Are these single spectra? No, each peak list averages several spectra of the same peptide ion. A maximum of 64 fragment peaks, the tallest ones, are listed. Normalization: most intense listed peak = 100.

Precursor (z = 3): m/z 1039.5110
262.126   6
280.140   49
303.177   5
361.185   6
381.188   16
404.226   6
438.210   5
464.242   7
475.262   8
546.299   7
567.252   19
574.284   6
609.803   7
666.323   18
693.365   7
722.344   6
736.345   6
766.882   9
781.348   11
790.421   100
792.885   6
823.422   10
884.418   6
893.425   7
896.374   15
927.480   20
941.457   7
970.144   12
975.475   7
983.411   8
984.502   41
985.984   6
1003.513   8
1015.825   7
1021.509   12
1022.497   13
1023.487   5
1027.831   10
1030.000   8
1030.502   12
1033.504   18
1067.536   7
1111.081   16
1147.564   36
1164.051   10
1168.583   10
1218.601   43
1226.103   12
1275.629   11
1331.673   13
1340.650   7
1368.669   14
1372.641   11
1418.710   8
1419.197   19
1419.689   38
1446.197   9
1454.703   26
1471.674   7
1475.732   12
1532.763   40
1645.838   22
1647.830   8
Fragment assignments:
303.177,y3
404.226,y4
475.262,y5
546.299,y6
693.365,y7
790.421,y8
927.480,y9
464.242,y9++
984.502,y10
1147.564,y11
574.284,y11++
1218.601,y12
609.803,y12++
1331.673,y13
1418.710,y14
1475.732,y15
1532.763,y16
766.882,y16++
1645.838,y17
823.422,y17++
1003.513,y20++
1111.081,y22++
1168.583,y23++
1226.103,y24++
1275.629,y25++
1368.669,y27++
1419.197,y28++
1454.703,y29++
970.144,y29+++
1015.825,y30+++
280.140,b3
381.188,b4
438.210,b5
567.252,b6
666.323,b7
781.348,b8
896.374,b9
983.411,b10
1471.674,b14
736.345,b14++
792.885,b15++
893.425,b18++
1164.051,b23++
1446.197,y29-NH3++
262.126,b3-H2O
884.418,b18-H2O++
941.457,b19-NH3++
1033.504,prec-H2O+++
361.185,int(FNV)
1419.689,y28++ isotope
Matches: {"AHATGEVDDSKFNVLGGSIAYGHPFAATGAR": "99%"}
Chemical formula: C137H206N40O44 | Share of listed intensity explained: 88% | Taxon: Escherichia coli | Order taken from the database: F12-V14, G29-R31

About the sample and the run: The sample originates from Escherichia coli. Precursors were fragmented using HCD.